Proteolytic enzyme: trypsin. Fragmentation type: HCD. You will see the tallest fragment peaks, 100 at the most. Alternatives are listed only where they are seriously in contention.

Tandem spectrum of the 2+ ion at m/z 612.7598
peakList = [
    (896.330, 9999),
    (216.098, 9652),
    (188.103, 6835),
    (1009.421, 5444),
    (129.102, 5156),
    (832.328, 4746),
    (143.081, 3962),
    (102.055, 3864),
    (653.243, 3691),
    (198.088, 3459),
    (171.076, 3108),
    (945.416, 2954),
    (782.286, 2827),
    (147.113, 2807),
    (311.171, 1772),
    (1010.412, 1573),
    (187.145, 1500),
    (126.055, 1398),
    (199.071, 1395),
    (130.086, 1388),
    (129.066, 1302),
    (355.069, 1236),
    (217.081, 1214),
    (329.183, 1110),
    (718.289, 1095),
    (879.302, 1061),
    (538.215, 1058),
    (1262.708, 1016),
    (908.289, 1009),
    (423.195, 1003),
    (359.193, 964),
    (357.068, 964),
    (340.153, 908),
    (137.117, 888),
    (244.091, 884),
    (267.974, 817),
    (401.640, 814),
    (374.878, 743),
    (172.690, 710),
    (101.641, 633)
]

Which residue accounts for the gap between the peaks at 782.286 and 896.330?
Taking the difference yields 114.044, in agreement with asparagine (N), residue mass 114.043.

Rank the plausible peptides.
NTLNEDDM[Oxidation]EK, 0.99

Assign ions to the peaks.
896.330: y7
216.098: b2
188.103: a2
1009.421: y8
129.102: y1-H2O
832.328: y7-CH4SO
102.055: E immonium
653.243: y5
198.088: b2-H2O
945.416: y8-CH4SO
782.286: y6
147.113: y1
311.171: b3-H2O
199.071: b2-NH3
130.086: y1-NH3
329.183: b3
718.289: y6-CH4SO
879.302: y7-NH3
538.215: y4
423.195: y3
359.193: y3-CH4SO
244.091: internal NE